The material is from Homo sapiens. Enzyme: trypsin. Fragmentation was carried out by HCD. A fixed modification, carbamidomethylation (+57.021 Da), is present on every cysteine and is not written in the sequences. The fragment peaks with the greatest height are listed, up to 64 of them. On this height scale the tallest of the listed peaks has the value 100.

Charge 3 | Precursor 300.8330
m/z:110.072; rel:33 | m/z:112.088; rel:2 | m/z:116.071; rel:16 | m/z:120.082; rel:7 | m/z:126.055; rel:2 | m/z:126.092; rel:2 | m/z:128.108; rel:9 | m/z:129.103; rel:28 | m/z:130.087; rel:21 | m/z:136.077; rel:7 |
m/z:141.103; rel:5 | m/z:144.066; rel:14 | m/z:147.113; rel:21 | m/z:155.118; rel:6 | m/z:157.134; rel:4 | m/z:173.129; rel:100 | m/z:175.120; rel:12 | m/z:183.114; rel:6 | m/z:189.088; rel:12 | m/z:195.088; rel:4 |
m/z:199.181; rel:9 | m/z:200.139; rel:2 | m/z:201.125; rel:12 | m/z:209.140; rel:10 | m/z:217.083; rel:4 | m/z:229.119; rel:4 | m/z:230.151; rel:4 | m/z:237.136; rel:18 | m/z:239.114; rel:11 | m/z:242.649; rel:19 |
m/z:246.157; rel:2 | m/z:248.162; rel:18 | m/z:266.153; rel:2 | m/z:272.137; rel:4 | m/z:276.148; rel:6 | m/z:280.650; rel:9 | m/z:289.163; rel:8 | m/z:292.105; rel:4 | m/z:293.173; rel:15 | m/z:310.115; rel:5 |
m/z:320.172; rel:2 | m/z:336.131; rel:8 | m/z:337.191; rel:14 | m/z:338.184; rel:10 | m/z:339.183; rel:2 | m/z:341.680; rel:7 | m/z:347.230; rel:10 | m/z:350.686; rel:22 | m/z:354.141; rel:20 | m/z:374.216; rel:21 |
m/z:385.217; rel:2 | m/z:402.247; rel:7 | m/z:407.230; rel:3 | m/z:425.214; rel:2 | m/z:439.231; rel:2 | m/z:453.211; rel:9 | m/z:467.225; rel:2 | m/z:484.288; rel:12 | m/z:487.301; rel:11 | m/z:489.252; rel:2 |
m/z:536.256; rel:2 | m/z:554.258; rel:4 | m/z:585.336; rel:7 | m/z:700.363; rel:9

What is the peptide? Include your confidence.
SLDTHVTK - almost certain, 99%

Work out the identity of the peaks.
{"imm H": 110.072, "y2-NH3++": 116.071, "y1-H2O": 129.103, "y1-NH3": 130.087, "y1": 147.113, "a2": 173.129, "b2-H2O": 183.114, "int DT-CO": 189.088, "b2": 201.125, "int HV-CO": 209.140, "int DT": 217.083, "int LD": 229.119, "y2-H2O": 230.151, "int HV": 237.136, "int TH": 239.114, "y4++": 242.649, "y2": 248.162, "y5++": 293.173, "int THV-H2O": 320.172, "int DTH-H2O": 336.131, "int THV": 338.184, "y6-H2O++": 341.680, "y3": 347.230, "y6++": 350.686, "int DTH": 354.141, "y7++": 407.230, "int THVT": 439.231, "int DTHV": 453.211, "int LDTH": 467.225, "y4": 484.288, "b5-H2O": 536.256, "b5": 554.258, "y5": 585.336, "y6": 700.363}

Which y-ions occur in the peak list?
y1, y2, y3, y4, y5, y6 and y7.

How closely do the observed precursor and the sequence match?
The theoretical m/z is 300.8310, which gives an error of +6.6 ppm.

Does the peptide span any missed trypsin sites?
Zero.

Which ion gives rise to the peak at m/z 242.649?
The ion y4++ gives the peak at m/z 242.649; it corresponds to the last 4 residues (HVTK), charge 2+.